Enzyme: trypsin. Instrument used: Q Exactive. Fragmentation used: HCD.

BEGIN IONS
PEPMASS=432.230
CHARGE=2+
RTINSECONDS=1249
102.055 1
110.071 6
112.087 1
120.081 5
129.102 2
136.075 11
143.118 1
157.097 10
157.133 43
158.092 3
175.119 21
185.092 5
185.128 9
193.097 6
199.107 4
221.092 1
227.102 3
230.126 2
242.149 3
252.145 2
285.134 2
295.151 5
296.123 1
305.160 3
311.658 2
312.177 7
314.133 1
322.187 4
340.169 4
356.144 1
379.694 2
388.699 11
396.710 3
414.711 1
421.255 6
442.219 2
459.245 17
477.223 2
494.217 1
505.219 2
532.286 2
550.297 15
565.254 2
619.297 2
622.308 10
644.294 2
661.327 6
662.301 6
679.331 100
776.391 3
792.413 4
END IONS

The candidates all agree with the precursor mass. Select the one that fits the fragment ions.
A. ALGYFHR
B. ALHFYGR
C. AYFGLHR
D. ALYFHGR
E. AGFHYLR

A, i.e. ALGYFHR.

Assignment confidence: 0.99
Fragment assignments: 175.119 is y1+, 312.177 is y2+, 459.245 is y3+, 622.308 is y4+, 311.658 is y4++, 679.331 is y5+, 340.169 is y5++, 792.413 is y6+, 396.710 is y6++, 185.128 is b2+, 242.149 is b3+, 158.092 is y1-NH3+, 295.151 is y2-NH3+, 442.219 is y3-NH3+, 662.301 is y5-NH3+, 157.133 is a2+, 193.097 is int GY-CO, 221.092 is int GY, 285.134 is int FH, 505.219 is int GYFH, 110.071 is H immonium, 112.087 is R-NH3 immonium, 120.081 is F immonium, 136.075 is Y immonium